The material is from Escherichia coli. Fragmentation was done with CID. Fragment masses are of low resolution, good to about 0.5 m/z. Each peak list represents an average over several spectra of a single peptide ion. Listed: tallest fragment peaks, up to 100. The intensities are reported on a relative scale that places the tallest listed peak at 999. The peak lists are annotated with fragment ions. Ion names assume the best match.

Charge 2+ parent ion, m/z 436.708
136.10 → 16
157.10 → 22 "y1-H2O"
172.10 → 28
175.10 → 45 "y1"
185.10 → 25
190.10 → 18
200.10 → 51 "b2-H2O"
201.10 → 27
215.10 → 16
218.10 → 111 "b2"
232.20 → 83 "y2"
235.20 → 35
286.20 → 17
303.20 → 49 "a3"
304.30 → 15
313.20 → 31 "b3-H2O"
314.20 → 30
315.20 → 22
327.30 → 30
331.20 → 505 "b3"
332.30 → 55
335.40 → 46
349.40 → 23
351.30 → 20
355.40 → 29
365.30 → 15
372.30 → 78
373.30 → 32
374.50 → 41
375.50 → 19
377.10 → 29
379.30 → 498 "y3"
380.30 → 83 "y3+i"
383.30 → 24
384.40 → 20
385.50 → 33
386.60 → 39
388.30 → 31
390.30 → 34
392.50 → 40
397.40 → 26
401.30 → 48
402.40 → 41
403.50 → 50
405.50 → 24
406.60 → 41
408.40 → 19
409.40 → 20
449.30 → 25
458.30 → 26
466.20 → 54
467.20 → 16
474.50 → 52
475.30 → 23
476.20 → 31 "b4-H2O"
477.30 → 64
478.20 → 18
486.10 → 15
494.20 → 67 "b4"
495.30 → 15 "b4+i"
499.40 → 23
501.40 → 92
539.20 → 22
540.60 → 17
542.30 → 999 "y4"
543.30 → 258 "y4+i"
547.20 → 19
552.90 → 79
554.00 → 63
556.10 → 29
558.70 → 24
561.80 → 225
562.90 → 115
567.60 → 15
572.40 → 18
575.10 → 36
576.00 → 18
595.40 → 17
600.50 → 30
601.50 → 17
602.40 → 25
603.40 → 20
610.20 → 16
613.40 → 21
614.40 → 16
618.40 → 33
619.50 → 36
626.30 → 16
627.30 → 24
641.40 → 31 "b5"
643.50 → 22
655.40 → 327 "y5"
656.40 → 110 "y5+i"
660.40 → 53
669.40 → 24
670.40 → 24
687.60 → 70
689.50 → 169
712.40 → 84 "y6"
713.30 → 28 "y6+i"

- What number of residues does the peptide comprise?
  The peptide is 7 residues long.

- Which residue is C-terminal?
  It is arginine (R).

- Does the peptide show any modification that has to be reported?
  Yes: carbamidomethylation on C1.

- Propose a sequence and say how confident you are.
  1) C(cam)GLYFGR, 99%

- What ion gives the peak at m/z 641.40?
  m/z 641.40 is b5: the first 5 residues (CGLYF), charge 1+.